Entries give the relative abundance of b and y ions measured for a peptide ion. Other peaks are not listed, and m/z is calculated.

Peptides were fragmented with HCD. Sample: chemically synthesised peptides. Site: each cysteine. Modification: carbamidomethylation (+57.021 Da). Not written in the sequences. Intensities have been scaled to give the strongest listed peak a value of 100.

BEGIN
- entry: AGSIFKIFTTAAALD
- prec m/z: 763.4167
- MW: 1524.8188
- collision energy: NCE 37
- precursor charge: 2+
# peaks
129.066=12.0 "b2"
134.045=6.0 "y1"
216.098=34.0 "b3"
247.129=100.0 "y2"
329.182=32.0 "b4"
432.753=10.0 "b8++"
476.250=26.0 "b5"
483.276=4.0 "b9++"
533.800=9.0 "b10++"
569.319=5.0 "b11++"
604.345=27.0 "b6"
717.429=52.0 "b7"
864.498=36.0 "b8"
965.545=23.0 "b9"
1066.593=26.0 "b10"
1137.630=18.0 "b11"
1208.667=8.0 "b12"
1279.704=6.0 "b13"
END

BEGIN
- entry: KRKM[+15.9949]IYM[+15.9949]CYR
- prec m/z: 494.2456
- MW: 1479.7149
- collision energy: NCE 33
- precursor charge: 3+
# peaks
175.119=28.9 "y1"
249.610=3.8 "y3++"
280.671=9.6 "b4++"
285.203=7.7 "b2"
323.128=5.8 "y4++"
337.213=15.4 "b5++"
338.182=19.2 "y2"
404.659=9.6 "y5++"
413.298=11.5 "b3"
418.744=15.4 "b6++"
498.213=100.0 "y3"
560.334=9.6 "b4"
645.248=59.6 "y4"
673.418=5.8 "b5"
808.312=36.5 "y5"
921.396=5.8 "y6"
END

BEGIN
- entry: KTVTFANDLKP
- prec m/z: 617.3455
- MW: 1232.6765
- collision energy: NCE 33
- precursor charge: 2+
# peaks
116.071=88.9 "y1"
230.150=16.7 "b2"
244.166=50.0 "y2"
329.218=16.7 "b3"
357.250=11.1 "y3"
430.266=11.1 "b4"
577.334=22.2 "b5"
648.372=16.7 "b6"
657.357=11.1 "y6"
762.414=16.7 "b7"
804.425=11.1 "y7"
877.441=100.0 "b8"
905.473=16.7 "y8"
990.525=77.8 "b9"
1004.541=16.7 "y9"
1105.589=16.7 "y10"
1118.620=11.1 "b10"
END

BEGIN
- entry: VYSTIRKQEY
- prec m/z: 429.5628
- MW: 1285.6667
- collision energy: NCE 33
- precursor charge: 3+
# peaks
182.081=48.0 "y1"
263.139=6.0 "b2"
311.124=4.0 "y2"
439.182=3.0 "y3"
469.259=21.0 "y7++"
512.775=100.0 "y8++"
553.304=3.0 "b9++"
567.277=10.0 "y4"
594.306=56.0 "y9++"
723.378=23.0 "y5"
836.462=28.0 "y6"
937.510=39.0 "y7"
1024.542=45.0 "y8"
END

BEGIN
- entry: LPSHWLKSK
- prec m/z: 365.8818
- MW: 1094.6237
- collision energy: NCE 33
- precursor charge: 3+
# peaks
147.113=76.0 "y1"
211.144=8.0 "b2"
234.145=89.0 "y2"
362.240=58.0 "y3"
399.735=64.0 "y6++"
443.251=40.0 "y7++"
475.324=43.0 "y4"
491.777=35.0 "y8++"
621.314=24.0 "b5"
661.403=100.0 "y5"
798.462=21.0 "y6"
885.494=28.0 "y7"
END

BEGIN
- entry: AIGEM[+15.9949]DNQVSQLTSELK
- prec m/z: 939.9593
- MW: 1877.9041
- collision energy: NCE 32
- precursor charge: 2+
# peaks
147.113=19.0 "y1"
185.128=15.0 "b2"
242.150=14.0 "b3"
260.197=28.0 "y2"
371.193=4.0 "b4"
389.239=8.0 "y3"
476.271=37.0 "y4"
518.228=3.0 "b5"
577.319=49.0 "y5"
633.255=4.0 "b6"
690.403=29.0 "y6"
747.298=3.0 "b7"
754.867=2.0 "y13++"
818.462=17.0 "y7"
875.356=6.0 "b8"
905.494=100.0 "y8"
974.425=9.0 "b9"
1004.562=42.0 "y9"
1061.457=3.0 "b10"
1132.621=16.0 "y10"
1246.664=16.0 "y11"
1302.599=2.0 "b12"
1361.691=19.0 "y12"
1508.726=7.0 "y13"
1637.769=7.0 "y14"
1694.790=5.0 "y15"
END

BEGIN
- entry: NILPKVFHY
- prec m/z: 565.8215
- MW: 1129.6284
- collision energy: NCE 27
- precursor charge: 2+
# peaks
182.081=7.0 "y1"
228.134=66.0 "b2"
319.140=11.0 "y2"
341.218=19.0 "b3"
395.716=11.0 "y6++"
452.258=29.0 "y7++"
466.208=6.0 "y3"
475.285=9.0 "b8++"
508.800=3.0 "y8++"
565.277=6.0 "y4"
693.372=5.0 "y5"
790.425=100.0 "y6"
812.503=5.0 "b7"
903.509=44.0 "y7"
END